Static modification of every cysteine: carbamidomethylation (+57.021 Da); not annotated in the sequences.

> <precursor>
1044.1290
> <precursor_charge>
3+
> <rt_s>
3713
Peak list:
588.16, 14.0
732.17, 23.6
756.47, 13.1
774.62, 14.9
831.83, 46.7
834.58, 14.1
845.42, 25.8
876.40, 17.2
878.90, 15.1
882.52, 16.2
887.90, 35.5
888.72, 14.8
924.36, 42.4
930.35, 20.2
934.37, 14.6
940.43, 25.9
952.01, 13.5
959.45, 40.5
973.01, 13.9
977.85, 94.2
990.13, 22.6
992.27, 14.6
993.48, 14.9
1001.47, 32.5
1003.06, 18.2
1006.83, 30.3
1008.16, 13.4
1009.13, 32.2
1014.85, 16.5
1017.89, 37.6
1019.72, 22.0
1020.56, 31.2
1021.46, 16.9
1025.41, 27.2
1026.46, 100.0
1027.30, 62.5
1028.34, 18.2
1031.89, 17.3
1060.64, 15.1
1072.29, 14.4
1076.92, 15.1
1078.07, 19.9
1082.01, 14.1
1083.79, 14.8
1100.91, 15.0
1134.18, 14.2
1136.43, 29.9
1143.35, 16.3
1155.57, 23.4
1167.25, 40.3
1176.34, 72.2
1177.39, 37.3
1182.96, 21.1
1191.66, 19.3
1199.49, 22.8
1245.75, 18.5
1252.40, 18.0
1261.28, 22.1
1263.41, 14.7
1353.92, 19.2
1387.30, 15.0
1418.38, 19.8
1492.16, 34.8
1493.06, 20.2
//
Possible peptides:
  AGACSTCAGQLVSGEVDQSDGSFLDDNQIK as its M+1 isotope: uncertain, 55%
  AGACSTCAGQLVSGEVDQ[Deamidated]SDGSFLDDNQIK: outside chance, 30%
Assignments (best match): 732.17 (y6); 774.62 (b16++); 845.42 (y7); 977.85 (y18++); 992.27 (y8); 1083.79 (y20++); 1136.43 (y10); 1143.35 (b23++); 1176.34 (b12 or y22++); 1199.49 (b24++); 1263.41 (b13); 1492.16 (b29++)

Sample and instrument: enzyme=trypsin. MS2 fragmentation method: CID. Low-resolution MS/MS; allow 0.5 m/z on fragment masses.